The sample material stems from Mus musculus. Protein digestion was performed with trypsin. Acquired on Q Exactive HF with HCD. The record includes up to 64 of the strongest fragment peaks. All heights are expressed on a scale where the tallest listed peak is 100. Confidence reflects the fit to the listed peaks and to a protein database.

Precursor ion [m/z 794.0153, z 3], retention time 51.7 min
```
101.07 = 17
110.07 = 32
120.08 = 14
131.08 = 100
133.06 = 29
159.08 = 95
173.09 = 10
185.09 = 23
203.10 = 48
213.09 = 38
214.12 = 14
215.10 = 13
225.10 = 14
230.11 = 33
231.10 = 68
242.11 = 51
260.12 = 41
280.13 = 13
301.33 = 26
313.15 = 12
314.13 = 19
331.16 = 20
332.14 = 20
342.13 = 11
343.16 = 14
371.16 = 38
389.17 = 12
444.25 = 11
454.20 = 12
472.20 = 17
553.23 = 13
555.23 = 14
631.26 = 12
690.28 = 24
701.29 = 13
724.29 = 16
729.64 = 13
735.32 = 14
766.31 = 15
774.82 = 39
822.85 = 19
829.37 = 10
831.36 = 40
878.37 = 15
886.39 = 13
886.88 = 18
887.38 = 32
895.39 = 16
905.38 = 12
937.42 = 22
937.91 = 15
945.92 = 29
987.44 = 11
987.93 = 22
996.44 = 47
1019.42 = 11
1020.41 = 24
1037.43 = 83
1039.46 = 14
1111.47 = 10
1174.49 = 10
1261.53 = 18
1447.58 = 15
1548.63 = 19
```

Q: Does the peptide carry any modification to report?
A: No, there is none to report.

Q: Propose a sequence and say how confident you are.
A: SATETTQLTADSHPSYHTDGFN - 99%

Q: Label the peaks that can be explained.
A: {"a2": 131.08, "b2": 159.08, "y9": 1037.43, "internal TE": 231.10, "b3-H2O": 242.11, "internal TT": 203.10, "y18++": 996.44, "b3": 260.12, "y15++": 831.36, "y14++": 774.82, "b4-H2O": 371.16, "internal TE-H2O": 213.09, "internal TQ": 230.11, "y16-NH3++ 13C": 887.38, "immonium H": 110.07, "y1": 133.06, "y17++": 945.92, "y6": 690.28, "y9-NH3": 1020.41, "internal PS": 185.09, "y18-NH3++": 987.93, "internal TTQ": 331.16, "internal TET": 332.14, "y15-NH3++": 822.85, "y14": 1548.63, "internal TET-H2O": 314.13, "y16-NH3++": 886.88, "y11": 1261.53, "immonium Q": 101.07, "b5-H2O": 472.20, "y13++": 724.29, "y16++": 895.39, "y13": 1447.58, "y14-NH3++": 766.31, "immonium F": 120.08, "internal SH": 225.10, "y2": 280.13, "internal PSYHTD": 701.29, "y5": 553.23, "y16-H2O++": 886.39, "internal TTQ-H2O": 313.15, "b4": 389.17, "y11++": 631.26, "y18-H2O++": 987.44, "y9-H2O": 1019.42, "internal TTQL": 444.25, "y10": 1174.49, "internal AT": 173.09, "y20++": 1111.47}

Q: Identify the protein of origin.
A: DnaJ homolog subfamily C member 5 (Dnajc5, P60904), residues 177 to 198.

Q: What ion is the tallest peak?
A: Identity of m/z 131.08: a2 - the first 2 residues (SA), charge 1+, minus CO.

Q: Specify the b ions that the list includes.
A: b2, b3 and b4.

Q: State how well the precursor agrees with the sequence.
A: The theoretical m/z is 794.0156, which gives an error of -0.4 ppm.